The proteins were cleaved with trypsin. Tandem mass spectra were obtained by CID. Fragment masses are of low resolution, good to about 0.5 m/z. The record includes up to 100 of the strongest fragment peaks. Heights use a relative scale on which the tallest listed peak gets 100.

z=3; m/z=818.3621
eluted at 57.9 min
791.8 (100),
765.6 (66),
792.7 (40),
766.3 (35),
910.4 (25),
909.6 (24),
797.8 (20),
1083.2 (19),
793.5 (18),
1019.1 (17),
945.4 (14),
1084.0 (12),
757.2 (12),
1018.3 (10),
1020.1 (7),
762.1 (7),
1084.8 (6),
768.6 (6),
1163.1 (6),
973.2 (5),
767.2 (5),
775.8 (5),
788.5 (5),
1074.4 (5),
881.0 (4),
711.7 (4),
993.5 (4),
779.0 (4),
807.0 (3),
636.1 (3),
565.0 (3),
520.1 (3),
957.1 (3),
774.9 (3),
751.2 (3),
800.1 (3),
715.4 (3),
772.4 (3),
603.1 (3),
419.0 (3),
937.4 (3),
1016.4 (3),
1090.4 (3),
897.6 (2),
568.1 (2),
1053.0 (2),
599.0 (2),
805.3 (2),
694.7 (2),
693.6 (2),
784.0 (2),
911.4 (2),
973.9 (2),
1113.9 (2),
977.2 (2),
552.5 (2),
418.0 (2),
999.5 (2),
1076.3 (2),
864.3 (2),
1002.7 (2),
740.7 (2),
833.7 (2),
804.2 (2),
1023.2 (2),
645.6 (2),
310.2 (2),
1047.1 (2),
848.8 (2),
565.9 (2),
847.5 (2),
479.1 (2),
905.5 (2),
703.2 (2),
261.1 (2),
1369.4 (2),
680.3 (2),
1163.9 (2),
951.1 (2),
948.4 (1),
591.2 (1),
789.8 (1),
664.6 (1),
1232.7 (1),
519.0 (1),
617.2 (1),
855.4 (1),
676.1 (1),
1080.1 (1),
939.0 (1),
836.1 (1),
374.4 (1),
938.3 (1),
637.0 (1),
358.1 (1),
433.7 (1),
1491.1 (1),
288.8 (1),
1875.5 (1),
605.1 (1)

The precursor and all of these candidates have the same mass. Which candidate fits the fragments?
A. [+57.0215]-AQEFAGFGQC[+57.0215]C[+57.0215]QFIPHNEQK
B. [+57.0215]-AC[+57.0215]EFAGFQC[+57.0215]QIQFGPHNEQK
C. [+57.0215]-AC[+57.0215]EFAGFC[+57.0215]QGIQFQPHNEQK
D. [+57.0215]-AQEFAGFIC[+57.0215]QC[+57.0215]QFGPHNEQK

[+57.0215]-AC[+57.0215]EFAGFQC[+57.0215]QIQFGPHNEQK, candidate B. Tally of matched b and y ions: 3 for A, 17 for B, 13 for C and 6 for D.

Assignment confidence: 85%
Fragment ions: 636.1: b5, 637.0: b5 isotope, 775.8: y19 3+, 881.0: y14 2+, 909.6: y15 2+, 945.4: y16 2+, 1018.3: y17 2+, 1083.2: y18 2+, 1163.1: y19 2+